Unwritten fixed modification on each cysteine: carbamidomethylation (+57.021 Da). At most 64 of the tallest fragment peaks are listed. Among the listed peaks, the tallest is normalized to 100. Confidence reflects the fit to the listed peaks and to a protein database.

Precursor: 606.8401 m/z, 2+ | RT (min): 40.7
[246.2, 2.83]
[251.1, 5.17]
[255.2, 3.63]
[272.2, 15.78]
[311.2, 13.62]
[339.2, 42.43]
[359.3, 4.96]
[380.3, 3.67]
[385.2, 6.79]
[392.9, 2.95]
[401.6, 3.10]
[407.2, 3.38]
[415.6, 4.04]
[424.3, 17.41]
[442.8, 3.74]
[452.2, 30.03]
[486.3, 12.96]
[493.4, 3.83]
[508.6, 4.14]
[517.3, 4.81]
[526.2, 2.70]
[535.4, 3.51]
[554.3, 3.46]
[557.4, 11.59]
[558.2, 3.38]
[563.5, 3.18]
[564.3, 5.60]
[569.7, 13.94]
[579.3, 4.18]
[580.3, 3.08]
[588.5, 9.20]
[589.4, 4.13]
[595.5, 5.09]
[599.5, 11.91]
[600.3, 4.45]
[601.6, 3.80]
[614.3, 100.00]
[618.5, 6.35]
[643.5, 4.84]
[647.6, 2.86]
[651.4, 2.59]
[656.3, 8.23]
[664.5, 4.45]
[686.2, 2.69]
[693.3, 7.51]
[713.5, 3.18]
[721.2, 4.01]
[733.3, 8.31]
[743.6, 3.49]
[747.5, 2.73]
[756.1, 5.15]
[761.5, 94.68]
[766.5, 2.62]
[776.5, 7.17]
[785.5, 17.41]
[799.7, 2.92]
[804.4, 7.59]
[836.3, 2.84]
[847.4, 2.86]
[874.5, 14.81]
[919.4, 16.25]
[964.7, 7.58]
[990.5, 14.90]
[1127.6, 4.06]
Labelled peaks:
ion	m/z
y2-NH3	255.2
y2	272.2
a3	311.2
b3	339.2
y3	385.2
a4	424.3
b4	452.2
y4	486.3
y5	557.4
b5	599.5
b5 iso1	600.3
y6	614.3
b6	656.3
y7	761.5
y8	874.5
Putative IDs:
  [Gln->pyro-Glu]-QNLLFGATIPR (almost certain)
Mods: cyclisation to pyroglutamate on the N-terminus
Elemental formula: C56H89N15O15
Share of listed intensity explained: 60%
Bond coverage: 7 of 10

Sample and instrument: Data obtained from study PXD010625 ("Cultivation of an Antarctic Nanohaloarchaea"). Conditions of this sample: run type: fraction series; organism: Candidatus Nanohaloarchaeum antarcticus with Halorubrum lacusprofundi (enrichment co-culture); material: cells (whole cell protein extract); extract: SDS-PAGE gel slice, in-gel trypsin digest; fraction: gel slice below 52 kDa. Digestion was done with trypsin. Instrument: Orbitrap Fusion Lumos. Fragment m/z values are accurate only to about 0.5.